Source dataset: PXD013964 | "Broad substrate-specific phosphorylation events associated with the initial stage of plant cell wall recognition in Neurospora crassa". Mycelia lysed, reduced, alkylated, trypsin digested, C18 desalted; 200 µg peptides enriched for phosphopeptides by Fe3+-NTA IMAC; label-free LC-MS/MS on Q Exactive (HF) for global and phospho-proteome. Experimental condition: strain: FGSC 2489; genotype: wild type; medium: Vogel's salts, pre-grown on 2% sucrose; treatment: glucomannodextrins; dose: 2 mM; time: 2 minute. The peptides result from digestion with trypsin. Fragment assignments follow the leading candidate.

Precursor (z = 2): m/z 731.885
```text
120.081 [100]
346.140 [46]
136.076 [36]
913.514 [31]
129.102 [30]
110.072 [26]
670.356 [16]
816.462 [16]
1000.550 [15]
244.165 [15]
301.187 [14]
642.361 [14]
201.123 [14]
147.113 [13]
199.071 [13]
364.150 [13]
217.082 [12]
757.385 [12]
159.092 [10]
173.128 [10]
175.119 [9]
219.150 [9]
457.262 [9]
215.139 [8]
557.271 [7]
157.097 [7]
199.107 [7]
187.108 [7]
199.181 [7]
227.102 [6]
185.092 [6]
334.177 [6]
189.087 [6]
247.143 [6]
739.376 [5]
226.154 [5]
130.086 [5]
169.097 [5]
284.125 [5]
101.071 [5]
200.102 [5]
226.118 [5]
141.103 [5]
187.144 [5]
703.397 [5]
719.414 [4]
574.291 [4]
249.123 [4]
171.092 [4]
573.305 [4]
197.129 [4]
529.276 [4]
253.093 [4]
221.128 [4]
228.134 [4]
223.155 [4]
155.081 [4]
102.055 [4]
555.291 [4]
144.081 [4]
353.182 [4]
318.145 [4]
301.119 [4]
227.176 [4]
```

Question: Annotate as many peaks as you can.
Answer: {"y1 +K": 147.113, "y2 +P": 244.165, "y7": 719.414, "y8 +P": 816.462, "y9 +P": 913.514, "y9++": 457.262, "y10 +S": 1000.550, "b2 +DT": 217.082, "b3 +F": 364.150, "y1-H2O": 129.102, "y1-NH3": 130.086, "y2-H2O": 226.154, "b2-H2O": 199.071, "b3-H2O": 346.140, "a2": 189.087, "int(PG)": 155.081, "int(SP-CO)": 157.097, "int(VS-H2O)": 169.097, "int(SP)": 185.092, "int(VS)": 187.108, "int(FV-CO)": 219.150, "int(TF-CO)": 221.128, "int(FV)": 247.143, "int(TF)": 249.123, "int(FVS)": 334.177, "int(PPGT)": 353.182, "int(PPGTGF)": 557.271, "int(PGTGFL)": 573.305, "imm F": 120.081}

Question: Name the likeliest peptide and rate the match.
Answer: DTFVSPPGTGFLPK 99%